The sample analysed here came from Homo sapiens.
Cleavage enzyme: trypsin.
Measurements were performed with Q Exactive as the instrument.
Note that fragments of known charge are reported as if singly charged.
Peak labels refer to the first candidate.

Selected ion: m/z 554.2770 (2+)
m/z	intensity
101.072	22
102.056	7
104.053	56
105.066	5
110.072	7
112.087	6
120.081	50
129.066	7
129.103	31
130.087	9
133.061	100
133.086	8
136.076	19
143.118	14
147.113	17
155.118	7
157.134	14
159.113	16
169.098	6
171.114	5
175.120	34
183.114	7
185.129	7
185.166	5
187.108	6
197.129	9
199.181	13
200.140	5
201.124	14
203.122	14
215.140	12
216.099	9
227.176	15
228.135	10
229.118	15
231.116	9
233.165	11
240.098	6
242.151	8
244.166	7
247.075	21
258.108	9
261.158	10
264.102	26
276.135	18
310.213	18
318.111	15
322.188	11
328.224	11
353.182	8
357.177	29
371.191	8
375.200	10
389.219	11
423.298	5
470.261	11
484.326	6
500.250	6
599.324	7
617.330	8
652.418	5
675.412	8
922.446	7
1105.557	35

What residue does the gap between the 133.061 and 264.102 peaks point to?
gap=131.041; residue=methionine (M); residue mass=131.040

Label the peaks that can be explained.
* 101.072 = Imm-Q
* 102.056 = Imm-E
* 104.053 = Imm-M
* 120.081 = Imm-F
* 133.061 = y1
* 201.124 = a2
* 229.118 = b2
* 247.075 = y2-NH3
* 264.102 = y2
* 353.182 = internal-EQL-H2O
* 357.177 = b3
* 371.191 = internal-EQL
* 375.200 = internal-FQV
* 389.219 = internal-QLF
* 470.261 = b4
* 599.324 = b5-H2O
* 617.330 = b5

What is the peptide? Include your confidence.
VEQLFQVMN
How sure: confident

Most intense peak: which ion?
At m/z 133.061: y1, corresponding to the last residue (N), charge 1+.